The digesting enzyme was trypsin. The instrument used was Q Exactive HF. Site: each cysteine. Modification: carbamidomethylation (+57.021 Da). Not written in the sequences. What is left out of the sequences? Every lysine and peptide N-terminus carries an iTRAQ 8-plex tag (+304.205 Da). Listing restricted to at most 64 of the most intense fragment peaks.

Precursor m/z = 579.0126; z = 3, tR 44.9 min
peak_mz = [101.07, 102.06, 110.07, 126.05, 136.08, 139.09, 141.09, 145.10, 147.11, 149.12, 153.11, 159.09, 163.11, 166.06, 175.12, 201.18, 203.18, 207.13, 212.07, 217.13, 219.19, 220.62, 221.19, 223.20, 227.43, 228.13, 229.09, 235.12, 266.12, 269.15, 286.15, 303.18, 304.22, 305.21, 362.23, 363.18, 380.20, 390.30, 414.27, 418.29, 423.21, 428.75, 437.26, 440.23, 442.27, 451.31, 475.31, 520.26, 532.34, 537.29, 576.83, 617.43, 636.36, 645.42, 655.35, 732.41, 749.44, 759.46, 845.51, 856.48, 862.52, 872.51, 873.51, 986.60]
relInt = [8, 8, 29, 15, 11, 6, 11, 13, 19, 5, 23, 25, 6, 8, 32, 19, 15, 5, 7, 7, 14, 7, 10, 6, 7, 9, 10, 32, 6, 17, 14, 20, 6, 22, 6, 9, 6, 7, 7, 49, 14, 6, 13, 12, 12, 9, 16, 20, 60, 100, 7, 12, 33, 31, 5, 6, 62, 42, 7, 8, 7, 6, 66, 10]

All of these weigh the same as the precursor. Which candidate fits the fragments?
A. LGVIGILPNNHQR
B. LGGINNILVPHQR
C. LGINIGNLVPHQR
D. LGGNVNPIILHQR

B - LGGINNILVPHQR.

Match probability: 99%
Identified fragments:
y4	537.29
b6	873.51
y6	749.44
b3	532.34
b1	418.29
b5	759.46
y5	636.36
PH internal	235.12
y1	175.12
b4	645.42
immonium H	110.07
tag ion	305.21
y2	303.18
y4-NH3	520.26
y4(2+)	269.15
b2	475.31
y2-NH3	286.15
y3-NH3	423.21
a4	617.43
y3	440.23
NN internal	229.09
b7	986.60
IN internal	228.13
immonium Q	101.07
b6-NH3	856.48
a1	390.30
y3(2+)	220.62
y7-NH3	845.51
y7	862.52
HQ internal	266.12
y6-NH3	732.41
PH-CO internal	207.13